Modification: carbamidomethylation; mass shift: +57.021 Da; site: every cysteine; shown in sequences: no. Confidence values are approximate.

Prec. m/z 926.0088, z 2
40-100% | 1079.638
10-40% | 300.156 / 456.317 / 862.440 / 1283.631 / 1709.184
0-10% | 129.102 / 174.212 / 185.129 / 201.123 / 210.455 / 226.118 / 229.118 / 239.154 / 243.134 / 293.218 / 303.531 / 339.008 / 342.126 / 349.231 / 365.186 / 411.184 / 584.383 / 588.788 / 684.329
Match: LADLETEPSPTLGAPVLK
How sure: 0.90
Modifications: none
Mass error: -0.3 ppm
Source protein: Flavodoxin-like domain-containing protein (CHLRE_12g531900v5, A0A2K3D4W9)
Protein's organism: Chlamydomonas reinhardtii
Ion assignments: y(4) 456.32 | y(6) 584.38 | y(11) 1079.64 | b(2) 185.13 | b(3) 300.16 | y(1)-18 129.10 | internal DL-28 201.12 | internal GAP 226.12 | internal DL 229.12 | internal LE 243.13 | internal EPSP 411.18

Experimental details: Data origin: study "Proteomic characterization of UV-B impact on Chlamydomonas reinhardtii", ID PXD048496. Species of origin: Chlamydomonas reinhardtii. Recorded for this sample: material: cells, membrane-enriched pellet; treatment: control (UV-B blocked); time: 16 h; medium: High Salt Medium. Proteolysis was carried out with trypsin. What were the spectra measured on? Q Exactive HF.